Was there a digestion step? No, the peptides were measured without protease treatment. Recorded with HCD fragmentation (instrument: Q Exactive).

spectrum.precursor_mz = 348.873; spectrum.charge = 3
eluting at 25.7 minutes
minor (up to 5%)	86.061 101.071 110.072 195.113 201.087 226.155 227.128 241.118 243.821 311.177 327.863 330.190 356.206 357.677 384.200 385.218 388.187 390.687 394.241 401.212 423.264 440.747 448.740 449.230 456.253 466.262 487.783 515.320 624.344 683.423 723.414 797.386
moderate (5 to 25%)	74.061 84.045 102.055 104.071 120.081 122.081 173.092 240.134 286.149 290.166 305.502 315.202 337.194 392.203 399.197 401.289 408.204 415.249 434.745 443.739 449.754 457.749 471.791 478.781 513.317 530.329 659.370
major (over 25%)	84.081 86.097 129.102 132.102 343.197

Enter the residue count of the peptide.
Residues: 8.

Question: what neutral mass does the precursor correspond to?
The value is 1043.597 Da, the product of (m/z − 1.00728) and 3.

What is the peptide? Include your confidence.
KEKEERLL 99%

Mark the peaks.
imm(E-H2O) 84.05; imm(K-NH3) 84.08; imm(L/I) 86.10; imm(E) 102.06; y1 132.10; b2-H2O 240.13; b2-NH3 241.12; int. ER 286.15; y5++ 330.19; precursor-NH3+++ 343.20; b6-NH3++ 392.20; y6++ 394.24; y3 401.29; b7-NH3++ 448.74; y7-H2O++ 449.75; y4 530.33; y5 659.37

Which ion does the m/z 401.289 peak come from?
Assignment for m/z 401.289: y3, i.e. the last 3 residues (RLL), charge 1+.

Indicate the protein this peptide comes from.
Biorientation of chromosomes in cell division protein 1-like 1 (BOD1L1, Q8NFC6), residues 499 to 506.